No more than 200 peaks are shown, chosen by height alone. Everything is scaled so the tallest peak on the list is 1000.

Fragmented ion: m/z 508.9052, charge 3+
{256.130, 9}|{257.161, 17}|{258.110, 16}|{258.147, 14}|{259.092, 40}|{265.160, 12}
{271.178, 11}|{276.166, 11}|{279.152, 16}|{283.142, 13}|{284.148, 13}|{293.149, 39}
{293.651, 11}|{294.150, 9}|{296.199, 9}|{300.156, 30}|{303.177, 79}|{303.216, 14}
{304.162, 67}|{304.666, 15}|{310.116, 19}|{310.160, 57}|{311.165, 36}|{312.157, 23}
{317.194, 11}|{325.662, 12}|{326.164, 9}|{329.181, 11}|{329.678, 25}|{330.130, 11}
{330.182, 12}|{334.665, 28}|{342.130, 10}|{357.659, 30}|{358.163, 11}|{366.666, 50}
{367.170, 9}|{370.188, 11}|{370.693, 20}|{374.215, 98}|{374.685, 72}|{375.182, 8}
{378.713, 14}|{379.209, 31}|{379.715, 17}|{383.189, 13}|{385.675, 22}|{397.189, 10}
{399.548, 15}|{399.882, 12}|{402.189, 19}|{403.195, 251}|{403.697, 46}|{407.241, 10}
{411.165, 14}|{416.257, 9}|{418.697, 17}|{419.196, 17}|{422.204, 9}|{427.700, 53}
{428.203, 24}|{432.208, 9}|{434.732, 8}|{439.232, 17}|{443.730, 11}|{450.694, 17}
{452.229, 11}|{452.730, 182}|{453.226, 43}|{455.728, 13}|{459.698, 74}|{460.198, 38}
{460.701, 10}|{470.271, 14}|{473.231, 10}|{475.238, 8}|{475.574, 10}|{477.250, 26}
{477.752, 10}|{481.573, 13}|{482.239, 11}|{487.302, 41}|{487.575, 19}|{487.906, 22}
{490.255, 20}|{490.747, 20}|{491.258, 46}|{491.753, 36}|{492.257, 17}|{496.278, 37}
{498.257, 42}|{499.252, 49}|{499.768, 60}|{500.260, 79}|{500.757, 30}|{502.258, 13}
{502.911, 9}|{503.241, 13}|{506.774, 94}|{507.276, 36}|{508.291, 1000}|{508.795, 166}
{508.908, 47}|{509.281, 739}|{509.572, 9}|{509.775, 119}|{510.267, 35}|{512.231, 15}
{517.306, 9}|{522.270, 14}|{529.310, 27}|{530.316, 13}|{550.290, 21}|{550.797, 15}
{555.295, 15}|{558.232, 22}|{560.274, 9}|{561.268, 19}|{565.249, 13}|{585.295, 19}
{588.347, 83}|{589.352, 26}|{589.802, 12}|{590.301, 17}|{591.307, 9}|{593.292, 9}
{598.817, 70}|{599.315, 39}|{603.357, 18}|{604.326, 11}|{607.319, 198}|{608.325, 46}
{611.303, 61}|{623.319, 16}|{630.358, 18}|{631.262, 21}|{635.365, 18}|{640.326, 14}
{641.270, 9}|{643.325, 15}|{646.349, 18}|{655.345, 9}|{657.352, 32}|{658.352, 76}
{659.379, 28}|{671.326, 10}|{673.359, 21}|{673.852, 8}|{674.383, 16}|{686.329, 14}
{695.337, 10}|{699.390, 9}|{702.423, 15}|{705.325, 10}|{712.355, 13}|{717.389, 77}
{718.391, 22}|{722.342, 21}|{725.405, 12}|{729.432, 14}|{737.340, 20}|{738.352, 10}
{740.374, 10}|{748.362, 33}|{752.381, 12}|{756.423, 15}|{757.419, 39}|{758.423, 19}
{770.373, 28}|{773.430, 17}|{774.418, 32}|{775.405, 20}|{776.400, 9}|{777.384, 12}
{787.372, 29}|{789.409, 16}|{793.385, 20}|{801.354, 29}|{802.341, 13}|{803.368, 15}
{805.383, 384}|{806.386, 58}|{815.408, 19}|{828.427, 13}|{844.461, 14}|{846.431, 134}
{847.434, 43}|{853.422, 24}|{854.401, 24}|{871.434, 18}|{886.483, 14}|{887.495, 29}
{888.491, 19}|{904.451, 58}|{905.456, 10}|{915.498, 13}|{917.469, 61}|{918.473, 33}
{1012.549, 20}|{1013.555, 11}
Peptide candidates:
#1 FRGHSM[Oxidation]ADPATYR - 0.99
Modifications: oxidation on M6
Formula: C65H97N21O20S
Theoretical neutral mass: 1523.6939 Da
Error: -0.1 ppm
Cleavages seen: 6 of 12
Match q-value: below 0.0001
Protein match: Pyruvate dehydrogenase E1 component subunit alpha (pdhA, A0AAE6FZ56)
Position in protein: 258-270
Order taken from the database: F1-H4, P9-A10, T11-R13
Fragment matches: 607.319 -> y5; 459.698 -> b8++; 304.162 -> y5++; 366.666 -> b6++; 508.908 -> p+++; 608.325 -> y5 iso1; 498.257 -> b4; 293.149 -> b5++; 460.198 -> b8++ iso1; 357.659 -> b6-H2O++; 487.906 -> p-CH4SO+++ iso1; 722.342 -> y6; 793.385 -> y7; 585.295 -> b5; 402.189 -> b7++; 487.575 -> p-CH4SO+++; 439.232 -> y3; 590.301 -> y5-NH3; 492.257 -> y4-H2O; 450.694 -> b8-H2O++; 304.666 -> y5++ iso1; 803.368 -> b7; 284.148 -> b5-H2O++; 503.241 -> p-H2O+++ iso1; 358.163 -> b6-H2O++ iso1; 293.651 -> b5++ iso1; 397.189 -> y7++; 460.701 -> b8++ iso2; 705.325 -> y6-NH3; 367.170 -> b6++ iso1; 502.911 -> p-H2O+++; 591.307 -> y5-NH3 iso1; 422.204 -> y3-NH3
Probable co-eluting peptide: VAEETLGAAR/2 at m/z 508.77, with 300.156 -> b3; 317.194 -> y3; 374.215 -> y4; 487.302 -> y5; 588.347 -> y6; 717.389 -> y7; 846.431 -> y8; 917.469 -> y9

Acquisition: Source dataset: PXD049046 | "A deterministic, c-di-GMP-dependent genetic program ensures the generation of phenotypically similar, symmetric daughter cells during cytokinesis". Sample organism: Myxococcus xanthus. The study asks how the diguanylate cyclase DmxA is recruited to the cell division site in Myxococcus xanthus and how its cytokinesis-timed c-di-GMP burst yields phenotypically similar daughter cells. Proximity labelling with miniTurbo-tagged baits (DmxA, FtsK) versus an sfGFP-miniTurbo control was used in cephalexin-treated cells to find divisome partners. Sample details: material: cells; treatment: biotin 100 µM and cephalexin 35 µg/ml; time: 4 h; medium: 1% CTT liquid medium; extract: streptavidin enrichment of biotinylated proteins, on-bead tryptic digest. Digest: trypsin. The instrument was Orbitrap Exploris 480, and the fragmentation method was HCD.